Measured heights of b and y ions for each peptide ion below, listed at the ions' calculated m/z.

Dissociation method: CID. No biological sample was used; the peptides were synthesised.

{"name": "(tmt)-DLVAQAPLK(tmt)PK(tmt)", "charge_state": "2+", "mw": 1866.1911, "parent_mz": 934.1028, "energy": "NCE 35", "mass_to_charge": [345.1971,376.2757,458.2812,473.3285,520.8652,556.3838,557.3496,620.4131,628.3867,655.9316,697.9422,705.4659,746.4686,756.4453,762.0079,827.4824,830.5864,943.6705,1037.6193,1040.7233,1111.7604,1239.8190,1310.8561,1394.8772,1409.9244,1523.0085], "I": [17,6,30,54,8,8,35,2,24,6,23,4,2,55,30,77,14,2,9,100,36,13,30,45,6,5], "annotation": ["b1+","y1+","b2+","y2+","y5++","y6++","b3+","y7++","b4+","y8++","b9++","y9++","b10++","b5+","y10++","b6+","y3+","y4+","b8+","y5+","y6+","y7+","y8+","b9+","y9+","y10+"]}

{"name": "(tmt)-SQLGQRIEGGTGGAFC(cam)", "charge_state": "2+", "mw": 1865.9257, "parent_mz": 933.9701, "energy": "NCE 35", "mass_to_charge": [317.2022,326.1169,397.1540,445.2608,511.1969,558.3448,571.3300,599.8407,612.2446,615.3663,628.3514,655.3013,669.2661,678.8753,707.3860,711.8433,726.2875,735.8967,743.4249,771.4153,844.9495,855.3301,899.5260,968.4142,1012.6101,1124.5153,1141.6527,1198.6742,1252.5739,1255.6956,1309.5953,1356.7433,1413.7648,1422.6794,1470.7863,1541.8234,1550.7380,1688.8917], "I": [4,9,1,11,2,9,14,2,2,5,3,1,3,5,7,1,12,24,6,65,100,5,8,2,7,13,37,6,2,4,19,5,3,11,3,12,7,4], "annotation": ["b1+","y2+","y3+","b2+","y5+","b3+","b8++","b9++","y6+","b4+","b10++","y13++","y7+","b11++","b12++","y14++","y8+","b13++","b5+","b14++","b15++","y9+","b6+","y10+","b7+","y11+","b8+","b9+","y12+","b10+","y13+","b11+","b12+","y14+","b13+","b14+","y15+","b15+"]}

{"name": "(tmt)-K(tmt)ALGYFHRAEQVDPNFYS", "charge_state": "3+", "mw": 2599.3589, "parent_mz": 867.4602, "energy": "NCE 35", "mass_to_charge": [569.8549,587.4281,627.2773,638.3843,658.4652,716.4349,742.3043,751.9534,771.5493,805.3734,816.4747,828.5707,841.3727,880.5040,930.0383,987.5517,1093.0996,1166.6338], "I": [1,2,10,2,19,2,2,1,1,1,7,1,2,8,17,100,11,9], "annotation": ["b6++","b1+","y5+","b7++","b2+","b8++","y6+","b9++","b3+","y13++","b10++","b4+","y7+","b11++","b12++","b13++","b15++","b16++"]}

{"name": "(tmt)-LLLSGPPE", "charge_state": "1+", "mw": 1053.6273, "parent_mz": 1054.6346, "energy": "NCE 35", "mass_to_charge": [342.1660,343.2543,399.1874,456.3383,569.4224,599.3035,656.4544,712.3876,713.4759,810.5287,907.5814], "I": [6,15,1,39,53,2,61,5,100,16,2], "annotation": ["y3+","b1+","y4+","b2+","b3+","y6+","b4+","y7+","b5+","b6+","b7+"]}

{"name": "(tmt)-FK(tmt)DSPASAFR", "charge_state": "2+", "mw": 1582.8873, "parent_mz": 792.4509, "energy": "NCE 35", "mass_to_charge": [377.2386,425.7063,480.2565,551.2936,552.8263,596.3423,604.3353,631.8609,648.3464,705.3951,734.4965,735.3784,849.5234,850.4053,936.5555,1104.6454,1191.6774,1207.6632,1262.7145,1409.7830], "I": [2,6,1,1,2,4,3,7,5,12,7,94,100,32,3,2,1,4,3,9], "annotation": ["b1+","y8++","y4+","y5+","b6++","b7++","y9++","b8++","y6+","b9++","b2+","y7+","b3+","y8+","b4+","b6+","b7+","y9+","b8+","b9+"]}

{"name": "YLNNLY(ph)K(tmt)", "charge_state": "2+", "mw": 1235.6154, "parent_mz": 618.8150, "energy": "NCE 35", "mass_to_charge": [277.1547,376.2757,391.1976,423.7198,480.7413,505.2405,537.2833,619.3054,732.3895,846.4324,861.3542,960.4753,1073.5593], "I": [14,100,20,4,54,36,17,1,57,46,12,13,8], "annotation": ["b2+","y1+","b3+","y4++","y5++","b4+","y6++","y2+","y3+","y4+","b6+","y5+","y6+"]}

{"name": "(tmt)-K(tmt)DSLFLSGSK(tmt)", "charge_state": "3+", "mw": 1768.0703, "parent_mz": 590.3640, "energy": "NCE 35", "mass_to_charge": [294.2177,351.7312,376.2757,395.2472,451.7892,463.3078,520.3292,525.3234,581.8654,607.3613,625.3815,653.8922,697.4082,702.4550,720.4453,789.4871,867.5137,902.5712,980.5978,1049.6395,1067.6299,1162.7236], "I": [2,52,7,17,31,9,27,100,18,52,19,10,6,3,22,2,11,3,2,4,11,1], "annotation": ["b1++","b2++","y1+","b3++","b4++","y2+","y3+","b5++","b6++","y4+","b7++","b8++","b9++","b2+","y5+","b3+","y6+","b4+","y7+","b5+","y8+","b6+"]}

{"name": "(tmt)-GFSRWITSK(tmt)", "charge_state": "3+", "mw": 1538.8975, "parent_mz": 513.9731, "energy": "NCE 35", "mass_to_charge": [188.6415,282.6814,287.1917,339.2234,376.2757,432.2399,434.2601,463.3078,488.7820,521.2921,539.3058,553.8296,564.3555,582.8218,627.3638,677.4395,863.5188,976.5566,1077.6042], "I": [3,2,3,66,23,11,10,54,9,14,10,7,100,9,10,33,31,1,1], "annotation": ["y1++","y3++","b1+","y4++","y1+","b5++","b2+","y2+","b6++","b3+","b7++","y7++","y3+","b8++","y8++","y4+","y5+","b6+","b7+"]}

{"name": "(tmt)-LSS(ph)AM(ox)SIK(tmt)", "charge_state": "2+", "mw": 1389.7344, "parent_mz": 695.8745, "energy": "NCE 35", "mass_to_charge": [343.2543,362.2173,376.2757,430.2863,481.2350,489.3598,524.7510,576.3918,597.2847,668.3218,723.4272,794.4644,815.3572,902.3892,961.4627,1015.4733,1048.4948], "I": [42,1,99,39,16,42,4,42,15,16,24,100,24,9,13,8,11], "annotation": ["b1+","y4++","y1+","b2+","y6++","y2+","y7++","y3+","b3+","b4+","y4+","y5+","b5+","b6+","y6+","b7+","y7+"]}

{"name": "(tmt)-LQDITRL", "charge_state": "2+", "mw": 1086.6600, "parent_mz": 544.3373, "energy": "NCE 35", "mass_to_charge": [343.2543,389.2507,471.3128,478.7899,502.3347,586.3398,617.3617,699.4238,745.4203,800.4716], "I": [6,12,6,25,85,100,4,17,10,10], "annotation": ["b1+","y3+","b2+","b6++","y4+","b3+","y5+","b4+","y6+","b5+"]}

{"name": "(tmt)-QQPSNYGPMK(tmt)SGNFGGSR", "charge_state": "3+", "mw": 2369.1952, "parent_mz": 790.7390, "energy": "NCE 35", "mass_to_charge": [319.1725,358.2288,376.1939,486.2874,523.2623,569.8120,635.3322,637.3052,670.3721,683.8586,694.3267,712.3693,781.3588,784.4151,793.9010,795.4291,838.9452,850.9224,867.4559,894.4385,924.4774,942.9648,947.4784,998.0115,1004.4999,1006.9941,1026.5223,1055.0331,1098.5491,1138.6166,1232.5931,1269.6571,1366.7098,1423.7313,1586.7947,1884.9224], "I": [1,18,6,36,6,4,3,5,6,19,10,38,28,9,3,3,11,5,5,6,12,100,11,31,9,19,6,4,44,4,3,3,4,8,1,2], "annotation": ["y3+","b1+","y4+","b2+","y5+","y9++","y10++","y6+","b4+","y11++","y7+","y12++","y8+","b5+","y13++","b10++","b11++","y14++","b12++","y15++","b13++","y16++","b6+","b14++","b7+","y17++","b15++","b16++","b17++","y9+","b9+","y10+","y11+","y12+","y13+","y16+"]}

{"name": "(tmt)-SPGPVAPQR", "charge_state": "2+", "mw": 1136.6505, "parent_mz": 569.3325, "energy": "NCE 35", "mass_to_charge": [175.1190,285.6715,317.2022,400.2303,411.2350,414.2550,471.2674,667.3976,724.4100,738.4348,821.4628,835.4875,963.5461], "I": [10,1,42,9,3,1,15,25,7,40,100,4,16], "annotation": ["y1+","y5++","b1+","y3+","y8++","b2+","y4+","b5+","y7+","b6+","y8+","b7+","b8+"]}